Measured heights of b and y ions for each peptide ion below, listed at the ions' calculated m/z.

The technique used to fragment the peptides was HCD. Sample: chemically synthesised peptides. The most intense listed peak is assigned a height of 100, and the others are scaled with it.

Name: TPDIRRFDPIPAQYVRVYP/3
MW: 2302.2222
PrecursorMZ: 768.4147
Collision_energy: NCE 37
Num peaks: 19
116.071 7 y1
199.108 2 b2
370.214 4 b6 2+
443.748 3 b7 2+
501.262 100 b8 2+
546.795 3 y9 2+
549.788 12 b9 2+
606.330 2 b10 2+
633.372 3 y5
690.375 2 b12 2+
754.404 5 b13 2+
796.435 4 y6
835.936 3 b14 2+
924.494 4 y7
995.531 8 y8
995.555 8 y16 2+
1092.584 28 y9
1205.668 11 y10
1302.720 51 y11

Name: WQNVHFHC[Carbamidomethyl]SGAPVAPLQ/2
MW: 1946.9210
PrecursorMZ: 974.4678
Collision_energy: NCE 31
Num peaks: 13
147.076 64 y1
260.160 35 y2
357.213 100 y3
428.250 42 y4
624.372 22 y6
662.786 44 b11 2+
796.365 18 b14 2+
949.443 18 b7
1109.473 15 b8
1253.527 15 b10
1324.564 74 b11
1520.685 22 b13
1591.722 35 b14

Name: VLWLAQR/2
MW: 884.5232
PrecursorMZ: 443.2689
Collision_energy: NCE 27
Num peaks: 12
175.119 4 y1
213.160 18 b2
303.178 3 y2
337.193 7 y5 2+
374.215 27 y3
393.735 2 y6 2+
399.239 5 b3
487.299 39 y4
512.323 1 b4
583.360 1 b5
673.378 100 y5
786.462 11 y6

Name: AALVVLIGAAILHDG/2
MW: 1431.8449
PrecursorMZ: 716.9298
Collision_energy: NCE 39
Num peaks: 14
143.081 15 b2
256.166 100 b3
328.125 76 y3
355.234 57 b4
441.209 29 y4
454.302 24 b5
554.293 7 y5
567.386 5 b6
625.330 7 y6
696.367 4 y7
753.389 14 y8
866.473 8 y9
979.557 4 y10
1078.625 6 y11

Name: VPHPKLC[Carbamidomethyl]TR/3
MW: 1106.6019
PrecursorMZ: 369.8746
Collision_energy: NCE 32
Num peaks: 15
175.119 8 y1
197.128 5 b2
218.602 1 y3 2+
275.144 1 y4 2+
276.167 6 y2
334.187 2 b3
339.192 12 y5 2+
387.718 77 y6 2+
436.197 23 y3
456.248 20 y7 2+
504.774 2 y8 2+
549.281 52 y4
677.376 28 y5
774.429 100 y6
911.488 1 y7

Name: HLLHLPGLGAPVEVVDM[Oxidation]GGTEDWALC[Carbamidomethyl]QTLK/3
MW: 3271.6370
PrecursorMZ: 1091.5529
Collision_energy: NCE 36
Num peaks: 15
147.113 18 y1
251.150 26 b2
364.234 21 b3
469.782 44 b9 2+
501.293 18 b4
505.301 58 b10 2+
553.827 17 b11 2+
603.361 21 b12 2+
614.377 67 b5
649.334 45 y5
667.883 23 b13 2+
762.418 49 y6
833.455 48 y7
938.557 21 b9
1009.594 100 b10

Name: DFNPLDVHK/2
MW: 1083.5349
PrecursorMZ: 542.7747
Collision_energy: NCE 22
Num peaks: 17
147.113 4 y1
263.103 37 b2
284.172 5 y2
354.706 7 y6 2+
377.146 24 b3
383.240 5 y3
411.727 55 y7 2+
474.198 2 b4
485.261 15 y8 2+
498.267 5 y4
587.282 2 b5
611.351 4 y5
702.309 1 b6
708.404 100 y6
801.378 2 b7
822.447 37 y7
938.437 5 b8

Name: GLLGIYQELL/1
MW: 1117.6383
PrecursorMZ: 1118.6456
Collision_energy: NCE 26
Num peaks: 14
132.102 4 y1
171.113 2 b2
245.186 6 y2
284.197 11 b3
341.218 48 b4
374.229 9 y3
454.302 42 b5
502.287 19 y4
617.366 28 b6
665.350 29 y5
745.424 26 b7
874.467 100 b8
948.540 13 y8
987.551 62 b9

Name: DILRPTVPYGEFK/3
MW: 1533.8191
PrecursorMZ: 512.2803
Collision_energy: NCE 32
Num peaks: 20
147.113 14 y1
229.118 15 b2
294.181 46 y2
298.182 2 b5 2+
342.202 1 b3
348.706 3 b6 2+
370.684 78 y6 2+
398.240 2 b7 2+
423.224 3 y3
480.245 40 y4
498.303 14 b4
519.269 2 y9 2+
597.319 6 y10 2+
643.309 52 y5
653.861 67 y11 2+
696.404 75 b6
740.361 100 y6
795.472 54 b7
839.430 2 y7
1037.530 5 y9